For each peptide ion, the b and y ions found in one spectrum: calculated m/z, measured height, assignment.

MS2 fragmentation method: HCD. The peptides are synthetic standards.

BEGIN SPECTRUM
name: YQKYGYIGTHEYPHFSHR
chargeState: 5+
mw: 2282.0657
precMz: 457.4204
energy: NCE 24
peak|M/Z|RelativeIntensity|label
1|175.119|0.32|y1
2|273.643|0.48|y4++
3|292.129|0.25|b2
4|312.178|0.11|y2
5|342.172|0.09|y5++
6|390.699|0.25|y6++
7|399.210|0.61|y3
8|402.190|0.08|b6++
9|403.856|0.29|y9+++
10|404.533|0.10|b10+++
11|437.539|0.12|y10+++
12|447.547|0.04|b11+++
13|456.546|0.95|y11+++
14|472.230|0.17|y7++
15|494.241|1.00|y12+++
16|501.902|0.03|b12+++
17|536.752|0.29|y8++
18|537.766|0.04|b9++
19|546.278|0.70|y4
20|548.595|0.35|y13+++
21|567.602|0.67|y14+++
22|579.939|0.22|b14+++
23|605.281|0.28|y9++
24|606.296|0.11|b10++
25|621.957|0.63|y15+++
26|640.309|0.11|b5
27|655.805|0.12|y10++
28|670.817|0.11|b11++
29|684.316|0.46|y11++
30|740.858|0.14|y12++
31|752.349|0.21|b12++
32|780.390|0.14|y6
33|800.875|0.10|b13++
34|803.372|0.13|b6
35|943.453|0.03|y7
END SPECTRUM

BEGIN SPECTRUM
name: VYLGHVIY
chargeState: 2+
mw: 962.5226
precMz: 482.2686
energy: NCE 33
peak|M/Z|RelativeIntensity|label
1|182.081|0.43|y1
2|263.139|0.42|b2
3|285.655|0.05|b5++
4|295.165|0.11|y2
5|335.190|0.03|b6++
6|531.293|0.12|y4
7|570.303|1.00|b5
8|588.314|0.12|y5
9|669.372|0.35|b6
10|701.398|0.20|y6
11|782.456|0.05|b7
12|864.461|0.13|y7
END SPECTRUM

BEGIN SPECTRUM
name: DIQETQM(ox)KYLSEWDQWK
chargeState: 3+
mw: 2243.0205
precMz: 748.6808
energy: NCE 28
peak|M/Z|RelativeIntensity|label
1|147.113|0.27|y1
2|229.118|0.84|b2
3|333.192|0.10|y2
4|357.177|0.53|b3
5|461.251|0.12|y3
6|486.219|0.20|b4
7|495.732|0.09|b8++
8|576.278|0.30|y4
9|577.263|0.21|b9++
10|691.841|0.08|y10++
11|715.326|0.11|b6
12|762.357|0.43|y5
13|765.358|0.23|y11++
14|879.911|0.49|y13++
15|891.400|0.19|y6
16|892.396|0.10|b14++
17|944.433|0.58|y14++
18|978.432|1.00|y7
19|990.456|0.20|b8
20|1008.462|0.90|y15++
21|1091.516|0.21|y8
22|1153.519|0.12|b9
23|1254.579|0.11|y9
END SPECTRUM

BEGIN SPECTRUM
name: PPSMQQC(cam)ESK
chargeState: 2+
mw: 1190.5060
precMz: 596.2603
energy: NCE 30
peak|M/Z|RelativeIntensity|label
1|147.113|0.11|y1
2|195.113|0.05|b2
3|234.145|0.33|y2
4|282.145|0.04|b3
5|363.187|0.03|y3
6|413.185|0.04|b4
7|523.218|0.10|y4
8|541.244|0.06|b5
9|547.734|1.00|y9++
10|651.277|0.08|y5
11|669.302|0.10|b6
12|779.335|0.08|y6
13|829.333|0.06|b7
14|910.376|0.11|y7
15|958.376|0.23|b8
16|997.408|0.29|y8
17|1045.408|0.08|b9
18|1094.460|0.48|y9
END SPECTRUM

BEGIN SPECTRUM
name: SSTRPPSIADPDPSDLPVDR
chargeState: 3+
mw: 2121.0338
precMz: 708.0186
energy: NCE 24
peak|M/Z|RelativeIntensity|label
1|175.071|0.04|b2
2|175.119|0.03|y1
3|243.637|0.02|y4++
4|290.146|0.02|y2
5|413.725|0.07|b8++
6|432.220|0.12|b4
7|449.243|0.09|b9++
8|449.735|1.00|y8++
9|486.267|0.22|y4
10|506.757|0.19|b10++
11|507.249|0.13|y9++
12|555.283|0.04|b11++
13|555.775|0.80|y10++
14|599.351|0.11|y5
15|612.796|0.07|b12++
16|613.288|0.18|y11++
17|661.323|0.02|b13++
18|704.839|0.02|b14++
19|705.349|0.02|y13++
20|713.358|0.06|b7
21|714.378|0.09|y6
22|762.352|0.03|b15++
23|801.410|0.09|y7
24|818.894|0.05|b16++
25|826.442|0.11|b8
26|845.918|0.04|y16++
27|897.479|0.19|b9
28|898.463|0.65|y8
29|1012.506|0.76|b10
30|1013.490|0.47|y9
31|1110.543|0.24|y10
32|1224.585|0.32|b12
33|1225.570|0.23|y11
END SPECTRUM

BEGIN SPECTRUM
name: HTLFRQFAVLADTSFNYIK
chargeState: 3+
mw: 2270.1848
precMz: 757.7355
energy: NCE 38
peak|M/Z|RelativeIntensity|label
1|147.113|0.70|y1
2|239.114|0.74|b2
3|260.197|0.36|y2
4|328.187|0.04|b5++
5|352.198|0.03|b3
6|392.217|0.13|b6++
7|423.260|0.34|y3
8|465.751|0.27|b7++
9|499.266|0.02|b4
10|501.269|1.00|b8++
11|537.303|0.37|y4
12|550.804|0.68|b9++
13|607.346|0.36|b10++
14|642.864|0.21|b11++
15|655.367|0.13|b5
16|684.372|0.13|y5
17|700.378|0.38|b12++
18|750.902|0.05|b13++
19|771.404|0.14|y6
20|783.426|0.04|b6
21|794.418|0.09|b14++
22|872.451|0.25|y7
23|924.973|0.03|b16++
24|930.494|0.09|b7
25|987.478|0.19|y8
26|1001.532|0.36|b8
27|1058.515|0.32|y9
28|1067.570|0.04|y18++
29|1100.600|0.38|b9
30|1171.599|0.14|y10
31|1213.684|0.08|b10
32|1270.668|0.04|y11
33|1284.721|0.04|b11
34|1399.748|0.08|b12
END SPECTRUM

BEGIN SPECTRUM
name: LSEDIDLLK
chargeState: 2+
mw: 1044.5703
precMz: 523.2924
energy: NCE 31
peak|M/Z|RelativeIntensity|label
1|147.113|0.08|y1
2|201.123|0.26|b2
3|260.197|0.11|y2
4|373.281|0.12|y3
5|445.193|0.05|b4
6|488.308|0.13|y4
7|558.277|0.05|b5
8|601.392|0.17|y5
9|673.304|0.09|b6
10|716.419|0.28|y6
11|786.388|0.03|b7
12|845.461|0.58|y7
13|932.494|1.00|y8
END SPECTRUM

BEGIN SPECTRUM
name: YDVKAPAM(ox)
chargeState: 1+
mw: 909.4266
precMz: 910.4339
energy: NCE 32
peak|M/Z|RelativeIntensity|label
1|166.053|0.16|y1
2|237.090|0.13|y2
3|279.098|0.31|b2
4|334.143|0.80|y3
5|378.166|0.20|b3
6|405.180|0.46|y4
7|506.261|0.19|b4
8|533.275|0.10|y5
9|577.298|1.00|b5
10|632.344|0.12|y6
11|674.351|0.03|b6
12|745.388|0.05|b7
END SPECTRUM